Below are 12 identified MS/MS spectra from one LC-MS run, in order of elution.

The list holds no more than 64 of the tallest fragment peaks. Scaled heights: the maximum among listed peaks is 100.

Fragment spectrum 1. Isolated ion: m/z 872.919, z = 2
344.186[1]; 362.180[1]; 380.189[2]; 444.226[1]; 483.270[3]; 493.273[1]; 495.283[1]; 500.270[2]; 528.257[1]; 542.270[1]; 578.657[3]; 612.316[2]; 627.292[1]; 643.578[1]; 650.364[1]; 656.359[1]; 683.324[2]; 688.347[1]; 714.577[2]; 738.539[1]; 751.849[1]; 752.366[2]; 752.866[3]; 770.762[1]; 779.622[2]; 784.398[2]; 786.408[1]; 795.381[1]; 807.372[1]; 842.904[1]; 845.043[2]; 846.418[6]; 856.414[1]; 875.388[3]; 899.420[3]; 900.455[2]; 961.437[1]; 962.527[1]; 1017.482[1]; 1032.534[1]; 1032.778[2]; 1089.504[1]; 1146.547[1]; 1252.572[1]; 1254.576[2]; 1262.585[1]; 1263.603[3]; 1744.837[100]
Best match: IEHIYQDPHEPNPR
Est. probability: 99%
Annotated peaks: y_4 at 483.270, y_5 at 612.316, y_7 at 846.418, y_8 at 961.437, y_9 at 1089.504, y_10 at 1252.572, y_11++ at 683.324, y_12++ at 751.849, b_3 at 380.189, b_4 at 493.273, b_6 at 784.398, b_7 at 899.420, b_10 at 1262.585, y_13-H2O++ at 807.372, b_3-H2O at 362.180, precursor at 1744.837

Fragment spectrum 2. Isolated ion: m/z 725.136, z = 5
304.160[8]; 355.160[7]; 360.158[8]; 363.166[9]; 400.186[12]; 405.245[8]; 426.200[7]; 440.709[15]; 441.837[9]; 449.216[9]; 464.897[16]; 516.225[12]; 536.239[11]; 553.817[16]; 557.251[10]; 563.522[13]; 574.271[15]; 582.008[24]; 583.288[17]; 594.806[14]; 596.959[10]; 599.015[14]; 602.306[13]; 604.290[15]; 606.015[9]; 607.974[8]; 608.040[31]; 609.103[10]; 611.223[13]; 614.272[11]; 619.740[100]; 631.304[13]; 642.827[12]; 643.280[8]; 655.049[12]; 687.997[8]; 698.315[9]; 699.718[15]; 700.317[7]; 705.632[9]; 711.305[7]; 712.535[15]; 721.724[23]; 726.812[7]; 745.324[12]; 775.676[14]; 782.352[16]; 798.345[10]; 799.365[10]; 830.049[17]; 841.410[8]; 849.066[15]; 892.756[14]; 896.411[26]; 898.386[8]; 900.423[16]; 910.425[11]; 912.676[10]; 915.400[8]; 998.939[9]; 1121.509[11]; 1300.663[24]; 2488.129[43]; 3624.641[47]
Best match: MPGPEQAAPQADPHAGHHM[+15.9949]HHAPPPIPTDHAAER
Est. probability: 85%
Annotated peaks: y_2 at 304.160, y_5 at 583.288, y_6 at 698.315, y_7 at 799.365, y_7++ at 400.186, y_8 at 896.411, y_11++ at 602.306, y_12 at 1300.663, b_7 at 711.305, b_8 at 782.352, b_18++ at 915.400, precursor-NH3^5 at 721.724

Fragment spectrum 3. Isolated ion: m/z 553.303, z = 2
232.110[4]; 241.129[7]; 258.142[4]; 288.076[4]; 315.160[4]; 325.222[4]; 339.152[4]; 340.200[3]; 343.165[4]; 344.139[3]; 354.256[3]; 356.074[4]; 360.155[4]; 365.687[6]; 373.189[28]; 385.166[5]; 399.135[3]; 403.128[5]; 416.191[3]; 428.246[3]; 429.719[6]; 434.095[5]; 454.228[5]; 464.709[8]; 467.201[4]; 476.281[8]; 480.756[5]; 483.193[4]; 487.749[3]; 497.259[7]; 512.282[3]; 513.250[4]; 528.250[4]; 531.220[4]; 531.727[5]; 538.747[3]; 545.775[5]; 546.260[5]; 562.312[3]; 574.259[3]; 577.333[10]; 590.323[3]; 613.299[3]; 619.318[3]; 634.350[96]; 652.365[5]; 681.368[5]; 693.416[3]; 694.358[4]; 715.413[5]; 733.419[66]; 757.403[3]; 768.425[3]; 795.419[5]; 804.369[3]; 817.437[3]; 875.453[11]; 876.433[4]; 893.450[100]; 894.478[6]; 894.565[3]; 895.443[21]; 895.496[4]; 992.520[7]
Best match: IVC[+57.0215]VGTTSLR
Est. probability: 99%
Annotated peaks: y_4 at 476.281, y_5 at 577.333, y_6 at 634.350, y_7 at 733.419, y_8 at 893.450, y_9 at 992.520, b_3 at 373.189, y_7-H2O at 715.413, y_8-NH3 at 876.433, y_9-H2O++ at 487.749, internal-VGT at 258.142

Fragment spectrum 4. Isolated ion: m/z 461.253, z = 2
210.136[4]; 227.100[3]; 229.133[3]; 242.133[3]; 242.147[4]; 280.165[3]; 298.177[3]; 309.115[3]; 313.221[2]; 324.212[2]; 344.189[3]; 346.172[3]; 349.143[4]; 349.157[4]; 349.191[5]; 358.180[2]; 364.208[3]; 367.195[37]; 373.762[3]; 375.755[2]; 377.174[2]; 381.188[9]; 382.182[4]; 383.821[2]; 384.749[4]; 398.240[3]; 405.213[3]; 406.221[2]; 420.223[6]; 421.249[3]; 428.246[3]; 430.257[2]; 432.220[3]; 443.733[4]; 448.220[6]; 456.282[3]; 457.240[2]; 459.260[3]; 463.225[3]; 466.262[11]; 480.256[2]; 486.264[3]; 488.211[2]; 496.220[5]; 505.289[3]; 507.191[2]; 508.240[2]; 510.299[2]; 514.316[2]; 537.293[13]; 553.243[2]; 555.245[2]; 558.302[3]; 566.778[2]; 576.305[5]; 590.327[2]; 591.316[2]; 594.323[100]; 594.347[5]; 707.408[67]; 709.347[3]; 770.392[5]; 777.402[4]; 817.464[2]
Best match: DVIGAVYGK
Est. probability: 99%
Annotated peaks: y_3 at 367.195, y_4 at 466.262, y_5 at 537.293, y_6 at 594.323, y_7 at 707.408, internal-IGA at 242.147

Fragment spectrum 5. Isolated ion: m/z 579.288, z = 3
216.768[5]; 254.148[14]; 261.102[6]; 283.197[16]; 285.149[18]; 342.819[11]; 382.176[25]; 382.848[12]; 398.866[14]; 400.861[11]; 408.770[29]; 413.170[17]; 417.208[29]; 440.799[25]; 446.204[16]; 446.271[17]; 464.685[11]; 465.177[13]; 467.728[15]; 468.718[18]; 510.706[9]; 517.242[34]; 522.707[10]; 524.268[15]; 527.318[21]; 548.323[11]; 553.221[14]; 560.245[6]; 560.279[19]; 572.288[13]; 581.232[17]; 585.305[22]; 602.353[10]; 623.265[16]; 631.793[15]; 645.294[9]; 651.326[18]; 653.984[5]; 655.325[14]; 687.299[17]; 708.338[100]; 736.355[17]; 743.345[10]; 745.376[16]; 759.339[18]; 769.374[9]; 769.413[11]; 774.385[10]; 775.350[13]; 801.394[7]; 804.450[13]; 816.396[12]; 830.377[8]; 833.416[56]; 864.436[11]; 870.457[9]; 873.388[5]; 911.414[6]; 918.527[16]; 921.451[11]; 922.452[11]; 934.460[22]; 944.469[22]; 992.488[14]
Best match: GAMVSGAAVAGGVGGANYAR
Est. probability: 90%
Annotated peaks: y_6 at 651.326, y_7 at 708.338, y_9 at 864.436, y_10 at 921.451, y_11 at 992.488, y_19+++ at 560.279, b_5 at 446.204, b_8 at 645.294, y_10 13C at 922.452

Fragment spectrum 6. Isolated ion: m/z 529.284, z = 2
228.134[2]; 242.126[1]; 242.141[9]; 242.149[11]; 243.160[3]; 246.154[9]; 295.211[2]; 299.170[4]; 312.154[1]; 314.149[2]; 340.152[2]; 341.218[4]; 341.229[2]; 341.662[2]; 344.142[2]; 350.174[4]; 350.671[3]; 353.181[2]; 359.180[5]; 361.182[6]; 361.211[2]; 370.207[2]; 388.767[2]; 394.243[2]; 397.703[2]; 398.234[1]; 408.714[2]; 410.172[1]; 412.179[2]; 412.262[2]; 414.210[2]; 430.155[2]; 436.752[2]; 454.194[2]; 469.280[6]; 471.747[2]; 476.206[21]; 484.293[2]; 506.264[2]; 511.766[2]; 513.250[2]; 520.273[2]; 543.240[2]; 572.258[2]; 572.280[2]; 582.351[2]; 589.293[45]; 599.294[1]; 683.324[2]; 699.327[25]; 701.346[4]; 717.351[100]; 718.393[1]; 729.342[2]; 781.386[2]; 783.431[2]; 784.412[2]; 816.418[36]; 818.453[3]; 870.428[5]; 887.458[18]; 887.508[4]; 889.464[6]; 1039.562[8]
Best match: GLAVQLDDAR
Est. probability: 99%
Annotated peaks: y_2 at 246.154, y_3 at 361.182, y_4 at 476.206, y_5 at 589.293, y_6 at 717.351, y_6++ at 359.180, y_7 at 816.418, y_7++ at 408.714, y_8 at 887.458, b_3 at 242.149, b_4 at 341.218, b_5 at 469.280, y_6-H2O++ at 350.174, y_8-NH3 at 870.428, precursor-H2O++ at 520.273, internal-VQ at 228.134, internal-AVQ at 299.170, internal-LDD at 344.142

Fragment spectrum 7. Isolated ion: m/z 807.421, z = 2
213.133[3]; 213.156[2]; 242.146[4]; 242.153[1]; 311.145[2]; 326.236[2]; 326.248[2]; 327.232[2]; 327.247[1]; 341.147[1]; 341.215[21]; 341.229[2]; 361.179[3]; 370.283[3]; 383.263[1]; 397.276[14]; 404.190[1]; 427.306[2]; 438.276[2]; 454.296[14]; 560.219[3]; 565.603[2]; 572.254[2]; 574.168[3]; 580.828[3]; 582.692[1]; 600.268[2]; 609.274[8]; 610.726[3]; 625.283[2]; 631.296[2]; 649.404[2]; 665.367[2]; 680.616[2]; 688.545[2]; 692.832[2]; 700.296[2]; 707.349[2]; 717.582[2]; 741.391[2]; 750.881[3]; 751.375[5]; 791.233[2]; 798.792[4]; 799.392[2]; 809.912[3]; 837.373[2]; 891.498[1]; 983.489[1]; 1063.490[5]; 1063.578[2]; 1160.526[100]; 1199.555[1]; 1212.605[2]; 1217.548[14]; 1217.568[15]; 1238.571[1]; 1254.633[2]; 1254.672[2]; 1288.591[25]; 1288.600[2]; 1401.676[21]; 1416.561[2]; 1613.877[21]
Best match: LVIAGPPENQAYADR
Est. probability: 99%
Annotated peaks: y_3 at 361.179, y_7 at 837.373, y_9 at 1063.490, y_10 at 1160.526, y_11 at 1217.548, y_11++ at 609.274, y_12 at 1288.591, y_13 at 1401.676, y_14++ at 750.881, b_2 at 213.156, b_3 at 326.248, b_4 at 397.276, b_5 at 454.296, b_9 at 891.498, y_10-NH3++ at 572.254, y_11-H2O at 1199.555, y_11-H2O++ at 600.268, y_13-NH3++ at 692.832, internal-VIAG at 341.215

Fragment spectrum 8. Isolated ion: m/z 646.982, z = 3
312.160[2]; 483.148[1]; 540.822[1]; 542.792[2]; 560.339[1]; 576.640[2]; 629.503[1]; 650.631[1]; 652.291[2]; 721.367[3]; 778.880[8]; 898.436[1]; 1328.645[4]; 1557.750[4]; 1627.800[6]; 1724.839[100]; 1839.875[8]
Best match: VDPADIDETPLRDETPR
Est. probability: 90%
Annotated peaks: y_9++ at 542.792, y_11 at 1328.645, y_12++ at 721.367, y_13++ at 778.880, y_14 at 1627.800, y_15 at 1724.839, y_16 at 1839.875, b_3 at 312.160

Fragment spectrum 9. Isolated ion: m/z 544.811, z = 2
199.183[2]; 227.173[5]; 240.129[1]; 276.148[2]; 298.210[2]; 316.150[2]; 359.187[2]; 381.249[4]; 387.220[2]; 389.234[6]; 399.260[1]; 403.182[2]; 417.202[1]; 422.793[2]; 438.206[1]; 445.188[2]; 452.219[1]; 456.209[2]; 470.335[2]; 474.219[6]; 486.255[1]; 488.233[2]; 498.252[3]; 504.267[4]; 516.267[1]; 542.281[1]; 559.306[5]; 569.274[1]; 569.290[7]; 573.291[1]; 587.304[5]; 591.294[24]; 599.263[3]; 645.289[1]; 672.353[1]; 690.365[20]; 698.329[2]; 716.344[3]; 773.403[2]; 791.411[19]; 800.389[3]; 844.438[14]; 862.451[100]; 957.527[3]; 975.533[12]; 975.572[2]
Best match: LIATVSDLEK
Est. probability: 99%
Annotated peaks: y_3 at 389.234, y_4 at 504.267, y_5 at 591.294, y_6 at 690.365, y_7 at 791.411, y_8 at 862.451, y_9 at 975.533, b_2 at 227.173, b_3 at 298.210, b_4 at 399.260, y_4-H2O at 486.255, y_5-H2O at 573.291, y_6-H2O at 672.353, y_7-H2O at 773.403, y_8-H2O at 844.438, y_9-H2O at 957.527, b_4-H2O at 381.249, a_2 at 199.183, internal-SDL at 316.150, internal-TVSD at 403.182, internal-SDLE at 445.188

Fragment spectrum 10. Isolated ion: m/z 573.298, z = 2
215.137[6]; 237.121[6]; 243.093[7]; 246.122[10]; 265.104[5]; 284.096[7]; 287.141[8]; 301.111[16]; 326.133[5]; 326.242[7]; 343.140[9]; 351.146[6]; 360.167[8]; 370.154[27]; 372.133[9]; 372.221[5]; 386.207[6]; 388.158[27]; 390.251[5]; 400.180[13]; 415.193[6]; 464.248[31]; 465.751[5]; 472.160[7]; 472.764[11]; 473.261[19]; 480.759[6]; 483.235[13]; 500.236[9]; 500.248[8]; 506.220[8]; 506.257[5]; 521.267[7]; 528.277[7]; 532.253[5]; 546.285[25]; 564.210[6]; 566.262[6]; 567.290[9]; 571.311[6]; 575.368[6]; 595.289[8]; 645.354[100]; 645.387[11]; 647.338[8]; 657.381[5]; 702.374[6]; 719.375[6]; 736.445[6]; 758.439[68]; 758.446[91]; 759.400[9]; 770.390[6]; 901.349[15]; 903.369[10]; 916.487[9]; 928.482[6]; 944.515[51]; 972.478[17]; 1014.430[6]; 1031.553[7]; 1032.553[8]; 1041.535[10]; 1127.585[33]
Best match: NSWLVNADVK
Est. probability: 99%
Annotated peaks: y_5 at 546.285, y_6 at 645.354, y_7 at 758.439, y_8 at 944.515, y_8++ at 472.764, y_9 at 1031.553, b_3 at 388.158, y_5-H2O at 528.277, y_8-NH3++ at 464.248, b_3-H2O at 370.154, b_4-H2O at 483.235, a_3 at 360.167, internal-NAD at 301.111, internal-VNAD at 400.180, y_9 13C at 1032.553

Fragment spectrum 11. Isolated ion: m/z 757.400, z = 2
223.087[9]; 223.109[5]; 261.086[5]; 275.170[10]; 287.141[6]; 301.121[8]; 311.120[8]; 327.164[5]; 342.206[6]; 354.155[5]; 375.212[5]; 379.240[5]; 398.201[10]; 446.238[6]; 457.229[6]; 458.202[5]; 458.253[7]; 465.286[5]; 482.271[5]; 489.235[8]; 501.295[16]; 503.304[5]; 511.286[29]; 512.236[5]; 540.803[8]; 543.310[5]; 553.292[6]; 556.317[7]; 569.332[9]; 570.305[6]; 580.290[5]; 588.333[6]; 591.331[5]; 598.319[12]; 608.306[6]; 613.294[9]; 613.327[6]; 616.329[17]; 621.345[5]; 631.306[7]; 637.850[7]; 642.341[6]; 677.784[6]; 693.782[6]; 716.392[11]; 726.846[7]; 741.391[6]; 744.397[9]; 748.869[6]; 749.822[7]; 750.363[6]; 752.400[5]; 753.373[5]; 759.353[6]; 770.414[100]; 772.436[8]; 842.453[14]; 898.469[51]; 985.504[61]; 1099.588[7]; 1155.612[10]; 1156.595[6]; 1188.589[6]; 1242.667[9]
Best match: GTLSGLSGAPALDAAGR
Est. probability: 90%
Annotated peaks: y_5 at 489.235, y_8 at 770.414, y_10 at 898.469, y_11 at 985.504, y_13 at 1155.612, y_14 at 1242.667, b_7 at 616.329, b_9 at 744.397, y_8-H2O at 752.400, y_12-H2O++ at 540.803, b_5-H2O at 398.201, b_6-H2O at 511.286, b_7-H2O at 598.319, a_7 at 588.333, a_9 at 716.392

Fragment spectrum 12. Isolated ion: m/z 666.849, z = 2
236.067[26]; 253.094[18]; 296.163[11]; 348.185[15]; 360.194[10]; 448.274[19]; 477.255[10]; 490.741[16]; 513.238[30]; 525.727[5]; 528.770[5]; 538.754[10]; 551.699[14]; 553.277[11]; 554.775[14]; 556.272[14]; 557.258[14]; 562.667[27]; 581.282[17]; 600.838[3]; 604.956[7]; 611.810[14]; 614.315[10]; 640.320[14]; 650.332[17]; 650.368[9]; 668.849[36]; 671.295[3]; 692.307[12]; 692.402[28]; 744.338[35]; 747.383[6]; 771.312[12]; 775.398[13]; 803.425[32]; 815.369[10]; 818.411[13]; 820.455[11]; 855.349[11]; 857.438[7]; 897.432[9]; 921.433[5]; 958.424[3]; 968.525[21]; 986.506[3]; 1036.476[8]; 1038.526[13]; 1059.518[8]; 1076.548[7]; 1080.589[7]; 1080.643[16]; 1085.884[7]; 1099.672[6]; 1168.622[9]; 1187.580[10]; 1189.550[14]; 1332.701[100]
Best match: DHLFQPFVTTK
Est. probability: 90%
Annotated peaks: y_4 at 448.274, y_6 at 692.402, y_7 at 820.455, y_9 at 1080.589, b_2 at 253.094, b_4 at 513.238, y_7-NH3 at 803.425

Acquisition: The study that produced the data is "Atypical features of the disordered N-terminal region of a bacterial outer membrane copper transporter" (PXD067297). The specimen is from Caulobacter vibrioides NA1000. Experimental condition: strain: NA1000; medium: PYE. Digestion enzyme: trypsin. These spectra were measured on timsTOF Pro.